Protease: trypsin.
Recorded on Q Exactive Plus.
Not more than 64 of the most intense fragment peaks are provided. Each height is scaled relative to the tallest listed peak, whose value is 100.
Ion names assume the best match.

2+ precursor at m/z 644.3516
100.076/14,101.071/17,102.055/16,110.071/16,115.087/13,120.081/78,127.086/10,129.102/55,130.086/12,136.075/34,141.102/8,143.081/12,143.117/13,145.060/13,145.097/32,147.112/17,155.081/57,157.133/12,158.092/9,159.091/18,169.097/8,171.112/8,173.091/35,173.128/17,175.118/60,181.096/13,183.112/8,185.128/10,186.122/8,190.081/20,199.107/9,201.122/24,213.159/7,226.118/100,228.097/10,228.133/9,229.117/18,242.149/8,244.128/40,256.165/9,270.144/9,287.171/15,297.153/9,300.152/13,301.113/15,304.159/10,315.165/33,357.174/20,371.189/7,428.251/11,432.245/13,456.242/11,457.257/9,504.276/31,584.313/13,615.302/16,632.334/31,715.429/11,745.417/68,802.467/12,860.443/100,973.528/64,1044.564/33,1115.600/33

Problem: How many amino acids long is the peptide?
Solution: The peptide has 12 residues.

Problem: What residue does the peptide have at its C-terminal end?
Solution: Arginine, written R.

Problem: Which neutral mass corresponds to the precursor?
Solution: By the relation M = (m/z − 1.00728) × 2, M is 1286.689 Da.

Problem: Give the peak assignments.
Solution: 226.118 (b3-H2O), 860.443 (y7), 745.417 (y6), 973.528 (y8), 175.118 (y1), 155.081 (b2-H2O), 244.128 (b3), 173.091 (b2), 1115.600 (y10), 315.165 (b4), 1044.564 (y9), 145.097 (a2), 632.334 (y5), 504.276 (y4), 201.122 (internal SL), 357.174 (internal DLQ), 229.117 (internal LD), 173.128 (internal SL-CO), 101.071 (Imm-Q), 102.055 (Imm-E), 615.302 (y5-NH3), 287.171 (a4), 300.152 (internal ALD), 115.087 (internal AA-CO), 143.081 (internal AA), 157.133 (internal AL-CO), 428.251 (b5), 185.128 (internal AL), 304.159 (y2), 297.153 (b4-H2O), 158.092 (y1-NH3), 256.165 (internal AAL), 242.149 (internal LQ), 183.112 (internal SL-H2O), 371.189 (internal AALD)

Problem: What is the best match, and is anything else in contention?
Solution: ATAALDLQSLER
How sure: 99%

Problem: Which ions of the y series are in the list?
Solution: y1, y2, y4, y5, y6, y7, y8, y9 and y10.

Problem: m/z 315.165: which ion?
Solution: m/z 315.165 is labelled b4, which refers to the first 4 residues (ATAA), charge 1+.